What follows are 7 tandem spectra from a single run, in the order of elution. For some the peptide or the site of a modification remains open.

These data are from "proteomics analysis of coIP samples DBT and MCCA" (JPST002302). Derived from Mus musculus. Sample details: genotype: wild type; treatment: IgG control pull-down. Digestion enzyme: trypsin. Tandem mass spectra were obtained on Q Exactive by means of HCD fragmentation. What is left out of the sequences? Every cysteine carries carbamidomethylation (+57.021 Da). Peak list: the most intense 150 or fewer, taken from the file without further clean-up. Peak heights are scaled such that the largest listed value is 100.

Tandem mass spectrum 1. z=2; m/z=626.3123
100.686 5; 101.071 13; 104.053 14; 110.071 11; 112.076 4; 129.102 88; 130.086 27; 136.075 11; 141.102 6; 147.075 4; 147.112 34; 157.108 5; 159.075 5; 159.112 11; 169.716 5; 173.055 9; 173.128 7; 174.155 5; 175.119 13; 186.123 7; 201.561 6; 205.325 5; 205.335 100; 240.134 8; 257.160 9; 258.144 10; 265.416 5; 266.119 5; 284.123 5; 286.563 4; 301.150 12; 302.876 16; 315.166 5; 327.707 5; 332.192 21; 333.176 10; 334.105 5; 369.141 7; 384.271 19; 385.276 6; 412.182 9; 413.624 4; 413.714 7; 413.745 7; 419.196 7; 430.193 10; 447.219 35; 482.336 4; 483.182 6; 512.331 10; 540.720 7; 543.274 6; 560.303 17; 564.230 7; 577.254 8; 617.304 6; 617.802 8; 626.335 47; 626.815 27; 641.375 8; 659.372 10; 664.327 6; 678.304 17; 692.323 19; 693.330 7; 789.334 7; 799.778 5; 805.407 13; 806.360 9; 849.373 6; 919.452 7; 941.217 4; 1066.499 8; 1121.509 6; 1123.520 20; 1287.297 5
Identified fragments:
147.112 → y1
332.192 → y3
447.219 → y4
560.303 → y5
659.372 → y6
1066.499 → y9
1123.520 → y10
186.123 → b2
301.150 → b3
430.193 → b4
692.323 → b6
805.407 → b7
129.102 → y1-H2O
130.086 → y1-NH3
257.160 → y2-H2O
258.144 → y2-NH3
315.166 → y3-NH3
543.274 → y5-NH3
284.123 → b3-NH3
412.182 → b4-H2O
664.327 → a6
617.304 → precursor-H2O²⁺
617.802 → precursor-NH3²⁺
101.071 → imm. Q
136.075 → imm. Y
693.330 → b6 iso1
Best candidate: KGDEYVIN[+0.9840]GQK, probability 0.70 / KGDEYVINGQ[+0.9840]K, probability 0.25
Same sequence; the site is what is uncertain.

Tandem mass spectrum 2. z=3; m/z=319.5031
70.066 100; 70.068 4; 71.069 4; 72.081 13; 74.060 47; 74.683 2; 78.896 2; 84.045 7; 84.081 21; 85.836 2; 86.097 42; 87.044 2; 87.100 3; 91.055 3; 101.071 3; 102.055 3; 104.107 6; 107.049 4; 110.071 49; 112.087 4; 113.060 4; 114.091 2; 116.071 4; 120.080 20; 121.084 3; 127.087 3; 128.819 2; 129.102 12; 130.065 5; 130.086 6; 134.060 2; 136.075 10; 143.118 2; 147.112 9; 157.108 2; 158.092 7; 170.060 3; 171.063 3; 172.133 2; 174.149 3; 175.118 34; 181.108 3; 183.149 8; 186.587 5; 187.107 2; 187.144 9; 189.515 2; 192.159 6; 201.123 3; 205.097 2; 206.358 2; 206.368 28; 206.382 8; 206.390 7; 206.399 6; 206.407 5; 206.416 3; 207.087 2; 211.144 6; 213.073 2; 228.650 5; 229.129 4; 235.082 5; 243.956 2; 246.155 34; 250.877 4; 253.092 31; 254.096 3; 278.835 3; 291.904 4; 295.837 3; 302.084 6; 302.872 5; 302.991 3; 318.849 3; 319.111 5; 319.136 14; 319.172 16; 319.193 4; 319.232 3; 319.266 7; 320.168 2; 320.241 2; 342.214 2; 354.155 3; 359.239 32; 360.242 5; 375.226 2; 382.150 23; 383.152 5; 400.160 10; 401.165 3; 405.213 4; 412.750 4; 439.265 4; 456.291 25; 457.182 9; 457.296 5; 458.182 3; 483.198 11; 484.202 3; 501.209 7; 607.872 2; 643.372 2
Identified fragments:
175.118 → y1
246.155 → y2
359.239 → y3
456.291 → y4
228.650 → y4²⁺
253.092 → b2
400.160 → b3
501.209 → b4
157.108 → y1-H2O
158.092 → y1-NH3
229.129 → y2-NH3
342.214 → y3-NH3
439.265 → y4-NH3
235.082 → b2-H2O
382.150 → b3-H2O
483.198 → b4-H2O
183.149 → internal PL-CO
211.144 → internal PL
70.066 → imm. P
74.060 → imm. T
86.097 → imm. L/I
110.071 → imm. H
112.087 → imm. R-NH3
120.080 → imm. F
71.069 → imm. P iso1
87.100 → imm. L/I iso1
121.084 → imm. F iso1
254.096 → b2 iso1
360.242 → y3 iso1
383.152 → b3-H2O iso1
401.165 → b3 iso1
457.296 → y4 iso1
484.202 → b4-H2O iso1
Best candidate: HN[+0.9840]FTPLAR, probability 0.99

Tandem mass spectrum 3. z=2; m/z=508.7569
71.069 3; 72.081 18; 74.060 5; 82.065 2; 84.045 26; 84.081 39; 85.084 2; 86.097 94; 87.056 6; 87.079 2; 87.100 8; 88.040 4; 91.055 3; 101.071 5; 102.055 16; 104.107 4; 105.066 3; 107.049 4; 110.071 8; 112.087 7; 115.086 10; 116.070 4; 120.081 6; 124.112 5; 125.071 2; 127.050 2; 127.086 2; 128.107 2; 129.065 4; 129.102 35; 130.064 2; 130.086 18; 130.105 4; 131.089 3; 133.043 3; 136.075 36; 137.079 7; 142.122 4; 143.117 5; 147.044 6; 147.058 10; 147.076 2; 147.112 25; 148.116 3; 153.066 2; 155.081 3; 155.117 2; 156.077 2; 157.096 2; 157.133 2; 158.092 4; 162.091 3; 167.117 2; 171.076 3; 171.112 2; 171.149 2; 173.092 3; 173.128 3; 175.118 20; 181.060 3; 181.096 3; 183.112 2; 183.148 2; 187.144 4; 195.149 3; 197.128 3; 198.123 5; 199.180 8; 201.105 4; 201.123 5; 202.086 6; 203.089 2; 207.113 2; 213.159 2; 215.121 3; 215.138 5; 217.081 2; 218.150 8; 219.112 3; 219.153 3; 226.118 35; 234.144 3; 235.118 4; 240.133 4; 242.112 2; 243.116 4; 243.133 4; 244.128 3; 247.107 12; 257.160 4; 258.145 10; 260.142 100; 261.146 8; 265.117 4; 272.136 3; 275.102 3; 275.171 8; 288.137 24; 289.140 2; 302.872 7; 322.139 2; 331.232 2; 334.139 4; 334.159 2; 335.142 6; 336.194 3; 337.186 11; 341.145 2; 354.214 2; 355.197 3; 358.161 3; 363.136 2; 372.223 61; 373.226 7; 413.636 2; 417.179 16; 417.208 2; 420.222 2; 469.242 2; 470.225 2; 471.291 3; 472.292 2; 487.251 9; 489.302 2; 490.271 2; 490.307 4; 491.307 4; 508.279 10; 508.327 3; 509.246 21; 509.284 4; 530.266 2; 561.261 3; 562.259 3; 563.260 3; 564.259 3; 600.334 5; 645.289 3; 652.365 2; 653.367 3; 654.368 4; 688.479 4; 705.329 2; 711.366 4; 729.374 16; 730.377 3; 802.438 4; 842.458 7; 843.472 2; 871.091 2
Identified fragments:
147.112 → y1
275.171 → y2
372.223 → y3
487.251 → y4
244.128 → y4²⁺
600.334 → y5
729.374 → y6
842.458 → y7
288.137 → b2
417.179 → b3
530.266 → b4
645.289 → b5
129.102 → y1-H2O
130.086 → y1-NH3
257.160 → y2-H2O
258.145 → y2-NH3
354.214 → y3-H2O
355.197 → y3-NH3
469.242 → y4-H2O
470.225 → y4-NH3
711.366 → y6-H2O
147.058 → a1
260.142 → a2
198.123 → internal PQ-CO
215.138 → internal LE-CO
226.118 → internal PQ
243.133 → internal LE
341.145 → internal DPQ
358.161 → internal EID
84.045 → imm. E-H2O
84.081 → imm. K-NH3
86.097 → imm. L/I
88.040 → imm. D
101.071 → imm. Q
102.055 → imm. E
85.084 → imm. K-NH3 iso1
87.100 → imm. L/I iso1
130.105 → y1-H2O iso1
131.089 → y1-NH3 iso1
148.116 → y1 iso1
261.146 → a2 iso1
289.140 → b2 iso1
373.226 → y3 iso1
730.377 → y6 iso1
Best candidate: [+43.0058]-MLEIDPQK, probability 0.90

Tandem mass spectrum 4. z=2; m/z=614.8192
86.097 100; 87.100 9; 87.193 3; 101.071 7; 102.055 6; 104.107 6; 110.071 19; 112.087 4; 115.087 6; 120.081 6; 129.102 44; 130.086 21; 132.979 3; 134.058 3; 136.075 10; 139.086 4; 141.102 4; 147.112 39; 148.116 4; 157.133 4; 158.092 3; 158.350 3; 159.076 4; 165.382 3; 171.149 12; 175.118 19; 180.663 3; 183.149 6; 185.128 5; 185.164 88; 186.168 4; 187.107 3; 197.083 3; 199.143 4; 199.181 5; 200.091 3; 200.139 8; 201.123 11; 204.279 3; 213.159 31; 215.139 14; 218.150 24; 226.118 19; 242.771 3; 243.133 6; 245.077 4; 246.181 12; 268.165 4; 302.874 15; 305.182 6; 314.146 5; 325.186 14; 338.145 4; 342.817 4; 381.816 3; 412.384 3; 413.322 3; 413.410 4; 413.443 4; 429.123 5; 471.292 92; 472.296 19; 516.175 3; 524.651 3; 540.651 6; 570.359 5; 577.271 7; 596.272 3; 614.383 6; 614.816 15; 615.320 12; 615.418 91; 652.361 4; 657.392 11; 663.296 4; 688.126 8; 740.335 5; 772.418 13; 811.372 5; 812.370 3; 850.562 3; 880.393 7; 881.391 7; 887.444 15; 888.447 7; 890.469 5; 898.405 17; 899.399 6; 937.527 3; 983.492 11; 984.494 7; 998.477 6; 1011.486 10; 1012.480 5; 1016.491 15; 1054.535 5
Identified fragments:
147.112 → y1
218.150 → y2
652.361 → y6
577.271 → b4
740.335 → b5
811.372 → b6
898.405 → b7
1011.486 → b8
129.102 → y1-H2O
130.086 → y1-NH3
200.139 → y2-H2O
201.123 → y2-NH3
471.292 → y5-H2O
880.393 → b7-H2O
983.492 → a8
614.816 → precursor²⁺
86.097 → imm. L/I
112.087 → imm. R-NH3
136.075 → imm. Y
87.100 → imm. L/I iso1
148.116 → y1 iso1
472.296 → y5-H2O iso1
615.320 → precursor²⁺ iso1
812.370 → b6 iso1
881.391 → b7-H2O iso1
984.494 → a8 iso1
Best candidate: [+42.0106]-RNTYYASIAK, probability 0.50

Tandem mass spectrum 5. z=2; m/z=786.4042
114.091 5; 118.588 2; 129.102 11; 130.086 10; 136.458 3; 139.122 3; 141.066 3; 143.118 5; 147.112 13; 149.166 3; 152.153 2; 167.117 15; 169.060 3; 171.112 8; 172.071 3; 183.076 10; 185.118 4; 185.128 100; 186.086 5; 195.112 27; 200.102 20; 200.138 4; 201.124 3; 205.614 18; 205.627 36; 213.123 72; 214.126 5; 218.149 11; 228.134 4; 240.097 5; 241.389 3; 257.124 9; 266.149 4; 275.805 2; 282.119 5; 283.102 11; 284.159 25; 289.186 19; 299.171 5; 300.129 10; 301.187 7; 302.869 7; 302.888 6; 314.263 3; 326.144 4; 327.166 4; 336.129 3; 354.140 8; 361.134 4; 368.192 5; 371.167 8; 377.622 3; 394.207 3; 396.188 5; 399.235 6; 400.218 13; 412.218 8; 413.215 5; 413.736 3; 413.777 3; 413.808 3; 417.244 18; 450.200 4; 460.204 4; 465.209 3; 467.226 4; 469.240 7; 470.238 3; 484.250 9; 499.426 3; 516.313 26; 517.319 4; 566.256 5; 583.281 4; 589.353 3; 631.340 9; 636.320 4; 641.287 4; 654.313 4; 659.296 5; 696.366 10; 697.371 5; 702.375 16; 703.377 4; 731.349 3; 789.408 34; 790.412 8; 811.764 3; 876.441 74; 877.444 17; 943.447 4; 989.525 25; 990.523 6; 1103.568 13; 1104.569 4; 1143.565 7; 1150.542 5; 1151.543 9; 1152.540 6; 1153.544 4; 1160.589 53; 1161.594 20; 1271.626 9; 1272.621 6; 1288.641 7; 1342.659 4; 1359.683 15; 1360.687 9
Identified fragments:
147.112 → y1
218.149 → y2
289.186 → y3
417.244 → y4
516.313 → y5
631.340 → y6
702.375 → y7
789.408 → y8
876.441 → y9
989.525 → y10
1103.568 → y11
1160.589 → y12
1288.641 → y13
1359.683 → y14
213.123 → b2
284.159 → b3
412.218 → b4
469.240 → b5
583.281 → b6
696.366 → b7
129.102 → y1-H2O
130.086 → y1-NH3
200.138 → y2-H2O
201.124 → y2-NH3
399.235 → y4-H2O
400.218 → y4-NH3
1143.565 → y12-NH3
1271.626 → y13-NH3
1342.659 → y14-NH3
195.112 → b2-H2O
266.149 → b3-H2O
394.207 → b4-H2O
566.256 → b6-NH3
185.128 → a2
143.118 → internal VA-CO
171.112 → internal VA
172.071 → internal GN
186.086 → internal QG
200.102 → internal AQ
228.134 → internal NL
257.124 → internal AQG
299.171 → internal VAQ
300.129 → internal QGN
361.134 → internal SSAD
371.167 → internal AQGN
413.215 → internal QGNL
214.126 → b2 iso1
517.319 → y5 iso1
697.371 → b7 iso1
703.377 → y7 iso1
790.412 → y8 iso1
877.444 → y9 iso1
990.523 → y10 iso1
1104.569 → y11 iso1
1161.594 → y12 iso1
1272.621 → y13-NH3 iso1
1360.687 → y14 iso1
Best candidate: [+42.0106]-AVAQGNLSSADVQAAK, probability 0.60

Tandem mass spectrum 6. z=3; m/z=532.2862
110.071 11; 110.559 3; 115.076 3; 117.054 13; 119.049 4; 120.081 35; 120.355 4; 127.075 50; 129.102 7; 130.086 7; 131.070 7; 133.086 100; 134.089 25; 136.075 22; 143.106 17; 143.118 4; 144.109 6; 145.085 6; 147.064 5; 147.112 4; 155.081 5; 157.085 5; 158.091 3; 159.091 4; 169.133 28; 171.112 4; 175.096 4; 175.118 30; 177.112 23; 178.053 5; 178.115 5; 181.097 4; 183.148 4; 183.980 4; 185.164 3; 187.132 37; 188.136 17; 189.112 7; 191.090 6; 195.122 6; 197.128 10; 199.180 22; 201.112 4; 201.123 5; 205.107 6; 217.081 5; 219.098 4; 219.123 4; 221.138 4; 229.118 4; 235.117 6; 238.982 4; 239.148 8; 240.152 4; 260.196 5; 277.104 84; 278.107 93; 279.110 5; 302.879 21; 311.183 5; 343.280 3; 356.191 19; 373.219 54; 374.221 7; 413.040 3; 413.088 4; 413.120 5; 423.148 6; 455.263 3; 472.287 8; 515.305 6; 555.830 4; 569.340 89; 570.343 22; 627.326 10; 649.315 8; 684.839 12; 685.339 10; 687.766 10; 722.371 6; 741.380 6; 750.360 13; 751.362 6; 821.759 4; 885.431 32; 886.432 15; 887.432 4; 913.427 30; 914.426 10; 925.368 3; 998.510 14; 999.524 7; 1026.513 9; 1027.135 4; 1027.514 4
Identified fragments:
175.118 → y1
373.219 → y3
472.287 → y4
569.340 → y5
627.326 → y11²⁺
684.839 → y12²⁺
741.380 → y13²⁺
649.315 → b6
750.360 → b7
913.427 → b8
1026.513 → b9
158.091 → y1-NH3
356.191 → y3-NH3
455.263 → y4-NH3
199.180 → a2
722.371 → a7
885.431 → a8
998.510 → a9
423.148 → internal DAVD[+21.9819]
136.075 → imm. Y
374.221 → y3 iso1
570.343 → y5 iso1
685.339 → y12²⁺ iso1
751.362 → b7 iso1
886.432 → a8 iso1
887.432 → a8 iso2
914.426 → b8 iso1
1027.514 → b9 iso1
Best candidate: LLDAVDTYIPVPTR plus a sodium ion in place of a proton (+21.982 Da), site not determined, probability 0.90

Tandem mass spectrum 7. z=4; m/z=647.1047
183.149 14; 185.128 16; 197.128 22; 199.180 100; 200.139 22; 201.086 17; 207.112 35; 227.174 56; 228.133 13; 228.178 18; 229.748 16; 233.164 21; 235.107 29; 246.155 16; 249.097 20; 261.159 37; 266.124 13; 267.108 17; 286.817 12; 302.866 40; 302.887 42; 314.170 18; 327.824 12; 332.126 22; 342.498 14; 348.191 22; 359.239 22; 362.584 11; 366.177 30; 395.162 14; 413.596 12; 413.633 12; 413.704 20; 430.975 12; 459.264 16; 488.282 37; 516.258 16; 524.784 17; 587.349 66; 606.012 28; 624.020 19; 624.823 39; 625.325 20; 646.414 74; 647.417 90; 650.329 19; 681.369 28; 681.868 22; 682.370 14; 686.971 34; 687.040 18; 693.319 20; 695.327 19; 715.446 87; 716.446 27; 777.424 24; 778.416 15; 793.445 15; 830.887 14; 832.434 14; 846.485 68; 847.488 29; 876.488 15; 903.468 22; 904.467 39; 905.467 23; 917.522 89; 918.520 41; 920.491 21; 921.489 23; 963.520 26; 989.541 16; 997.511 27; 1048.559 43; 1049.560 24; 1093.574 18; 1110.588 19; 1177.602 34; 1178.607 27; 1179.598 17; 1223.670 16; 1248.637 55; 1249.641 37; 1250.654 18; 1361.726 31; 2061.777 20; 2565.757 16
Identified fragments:
246.155 → y2
359.239 → y3
488.282 → y4
587.349 → y5
715.446 → y6
846.485 → y7
917.522 → y8
459.264 → y8²⁺
1048.559 → y9
524.784 → y9²⁺
1177.602 → y10
1248.637 → y11
624.823 → y11²⁺
1361.726 → y12
681.369 → y12²⁺
227.174 → b2
777.424 → b7
876.488 → b8
963.520 → b9
1110.588 → b10
1223.670 → b11
1093.574 → b10-NH3
199.180 → a2
185.128 → internal LA
201.086 → internal AE
207.112 → internal SF-CO
233.164 → internal FL-CO
235.107 → internal SF
249.097 → internal EH-H2O
261.159 → internal FL
266.124 → internal HQ
267.108 → internal EH
314.170 → internal LAE
332.126 → internal AEM
348.191 → internal SFL
366.177 → internal VEH
228.178 → b2 iso1
625.325 → y11²⁺ iso1
681.868 → y12²⁺ iso1
682.370 → y12²⁺ iso2
716.446 → y6 iso1
847.488 → y7 iso1
918.520 → y8 iso1
1049.560 → y9 iso1
1178.607 → y10 iso1
1249.641 → y11 iso1
1250.654 → y11 iso2
Best candidate: LLVEHQGVSFLLAEMAMKVELAR selected as M+1, probability 0.99